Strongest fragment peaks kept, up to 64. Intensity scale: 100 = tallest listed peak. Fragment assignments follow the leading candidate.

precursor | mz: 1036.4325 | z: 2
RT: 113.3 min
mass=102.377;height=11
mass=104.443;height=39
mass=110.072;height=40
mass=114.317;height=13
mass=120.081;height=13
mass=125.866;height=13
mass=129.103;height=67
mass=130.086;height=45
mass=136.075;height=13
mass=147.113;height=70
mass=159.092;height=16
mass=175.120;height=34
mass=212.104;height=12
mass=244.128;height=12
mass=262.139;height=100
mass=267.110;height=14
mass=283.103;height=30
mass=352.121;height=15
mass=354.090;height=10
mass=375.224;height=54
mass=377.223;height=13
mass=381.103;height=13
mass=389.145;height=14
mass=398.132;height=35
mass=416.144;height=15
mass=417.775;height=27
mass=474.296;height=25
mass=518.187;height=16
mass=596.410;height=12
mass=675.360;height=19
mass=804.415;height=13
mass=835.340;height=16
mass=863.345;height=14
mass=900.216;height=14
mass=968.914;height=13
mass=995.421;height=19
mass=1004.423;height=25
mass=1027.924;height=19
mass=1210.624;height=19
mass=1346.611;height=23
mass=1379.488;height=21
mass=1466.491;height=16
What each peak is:
110.072	imm(H)
120.081	imm(F)
129.103	y1-H2O
130.086	y1-NH3
136.075	imm(Y)
147.113	y1
244.128	y2-H2O
262.139	y2
267.110	internal HE
283.103	b3-H2O
375.224	y3
398.132	b4-H2O
416.144	b4
474.296	y4
675.360	y6
804.415	y7
835.340	a7
863.345	b7
1027.924	p-NH3++
1346.611	y11
1379.488	b11-H2O
1466.491	b12-H2O
Top candidate: EGNDFYHEM[Oxidation]EESNVLDK - 0.99
Modifications: oxidation on M9
Calculated mass: 2070.8477 Da
Error: +1.3 ppm
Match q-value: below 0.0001
Protein: ATP synthase subunit beta (atpD, Q7WEM9)
Residues: 191-207

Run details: The sample derives from Bordetella bronchiseptica. Sample conditions: material: cells; medium: Stainer-Scholte medium. Peptides were generated by digestion with trypsin. Instrument for these spectra: Q Exactive.